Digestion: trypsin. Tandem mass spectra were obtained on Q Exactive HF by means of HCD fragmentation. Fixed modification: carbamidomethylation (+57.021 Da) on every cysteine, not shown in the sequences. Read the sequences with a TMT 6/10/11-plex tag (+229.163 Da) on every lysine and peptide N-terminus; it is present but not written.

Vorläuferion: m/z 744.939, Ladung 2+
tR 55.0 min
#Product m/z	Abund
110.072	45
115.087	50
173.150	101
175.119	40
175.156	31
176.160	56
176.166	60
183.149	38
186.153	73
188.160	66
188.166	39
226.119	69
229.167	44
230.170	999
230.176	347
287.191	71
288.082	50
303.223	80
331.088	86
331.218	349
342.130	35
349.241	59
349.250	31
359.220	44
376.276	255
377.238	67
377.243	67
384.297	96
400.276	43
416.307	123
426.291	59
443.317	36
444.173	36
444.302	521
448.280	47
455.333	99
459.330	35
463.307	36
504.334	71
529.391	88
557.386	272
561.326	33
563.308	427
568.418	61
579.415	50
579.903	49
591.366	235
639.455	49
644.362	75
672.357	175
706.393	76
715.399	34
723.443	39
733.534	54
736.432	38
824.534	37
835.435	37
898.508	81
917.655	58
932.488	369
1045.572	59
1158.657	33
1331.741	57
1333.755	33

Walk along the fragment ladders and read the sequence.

The neutral mass calculated from the precursor m/z 744.939 and charge 2+ is 1487.863 Da.

y series, read from the C-terminus, beginning at water plus a proton (19.018):
y1 376.276: +357.258 = K(+229.16)
y2 504.334: +128.058 = Q
y3 591.366: +87.032 = S
y4 706.393: +115.027 = D
y5 835.435: +129.042 = E
y6 932.488: +97.053 = P
y7 1045.572: +113.084 = L/I
y8 1158.657: +113.085 = L/I
How far from the last y ion to MH+? 330.21 = T with the terminal +229.16

b ladder (N-terminus first), start = proton (1.007):
b1 331.218: +330.211 = T with the terminal +229.16
b2 444.302: +113.084 = L/I
b3 557.386: +113.084 = L/I
b? 898.508: +341.122 = residues not identified by this step
From the final b ion to the full peptide (MH+, water subtracted): 572.35 = residues not identified by this step

The matched sequence, TLLPEDSQK, has a theoretical mass of 1487.860 Da. Note that the steps do not separate L from I.

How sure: 99%
What each peak is:
tag ion	230.170
a1	303.223
b1	331.218
int(PED)	342.130
y1	376.276
a2	416.307
b2-H2O	426.291
b2	444.302
y2	504.334
a3	529.391
b3	557.386
y3	591.366
y4	706.393
y5	835.435
b6	898.508
y6	932.488
y7	1045.572
y8	1158.657